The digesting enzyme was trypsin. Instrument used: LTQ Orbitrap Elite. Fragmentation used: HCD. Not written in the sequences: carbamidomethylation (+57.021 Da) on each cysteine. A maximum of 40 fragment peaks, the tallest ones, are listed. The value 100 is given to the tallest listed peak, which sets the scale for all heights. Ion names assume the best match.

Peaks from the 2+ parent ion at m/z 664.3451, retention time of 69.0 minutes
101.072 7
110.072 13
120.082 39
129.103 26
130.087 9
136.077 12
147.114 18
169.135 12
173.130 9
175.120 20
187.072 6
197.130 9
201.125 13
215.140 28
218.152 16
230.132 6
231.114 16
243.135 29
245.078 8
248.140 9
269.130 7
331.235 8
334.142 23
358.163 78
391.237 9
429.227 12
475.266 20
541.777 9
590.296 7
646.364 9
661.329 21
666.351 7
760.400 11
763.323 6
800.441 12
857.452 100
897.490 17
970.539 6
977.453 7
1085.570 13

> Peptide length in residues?
The peptide has 12 residues.

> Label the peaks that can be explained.
175.120 y1; 475.266 y4; 590.296 y5; 661.329 y6; 760.400 y7; 857.452 y8; 429.227 y8(2+); 970.539 y9; 1085.570 y10; 243.135 b2; 358.163 b3; 215.140 a2; 169.135 internal-PV-CO; 187.072 internal-AD; 197.130 internal-PV; 245.078 internal-ED

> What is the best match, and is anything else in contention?
LEDLPVADVNSR 0.90

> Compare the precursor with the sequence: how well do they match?
Calculated m/z 664.3462 implies an error of -1.7 ppm.

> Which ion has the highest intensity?
The annotation at m/z 857.452 is y8, which stands for the last 8 residues (PVADVNSR), charge 1+.

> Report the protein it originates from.
Uncharacterized protein (CAALFM_C205980CA, A0A1D8PHJ4), residues 156 to 167.

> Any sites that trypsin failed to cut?
None present.